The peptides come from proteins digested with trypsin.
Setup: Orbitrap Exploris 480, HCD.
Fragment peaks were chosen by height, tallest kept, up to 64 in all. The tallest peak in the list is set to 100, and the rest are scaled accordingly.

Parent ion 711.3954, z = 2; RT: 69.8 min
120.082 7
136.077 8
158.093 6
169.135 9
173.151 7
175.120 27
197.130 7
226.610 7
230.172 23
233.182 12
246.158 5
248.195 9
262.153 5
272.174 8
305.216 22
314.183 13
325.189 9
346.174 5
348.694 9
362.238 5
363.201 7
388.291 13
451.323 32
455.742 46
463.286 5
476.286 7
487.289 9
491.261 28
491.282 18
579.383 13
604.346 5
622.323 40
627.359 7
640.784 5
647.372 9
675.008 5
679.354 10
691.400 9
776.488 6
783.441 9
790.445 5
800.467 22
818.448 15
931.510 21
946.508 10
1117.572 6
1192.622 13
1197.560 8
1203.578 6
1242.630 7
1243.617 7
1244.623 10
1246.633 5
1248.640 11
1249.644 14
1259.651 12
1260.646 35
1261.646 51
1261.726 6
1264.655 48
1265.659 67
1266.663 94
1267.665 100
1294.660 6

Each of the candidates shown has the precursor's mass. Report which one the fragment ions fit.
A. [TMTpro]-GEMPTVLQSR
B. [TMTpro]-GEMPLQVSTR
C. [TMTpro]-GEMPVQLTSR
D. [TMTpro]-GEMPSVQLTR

Which one? C, [TMTpro]-GEMPVQLTSR. The b and y ions that match come to 7 for A, 7 for B, 12 for C and 6 for D.

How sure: 99%
Fragment ions: 158.09 = y1-NH3, 175.12 = y1, 262.15 = y2, 305.22 = tag ion, 346.17 = y3-NH3, 362.24 = b1, 363.20 = y3, 463.29 = a2, 476.29 = y4, 491.28 = b2, 604.35 = y5, 622.32 = b3, 783.44 = y7-NH3, 800.47 = y7, 818.45 = b5, 931.51 = y8, 946.51 = b6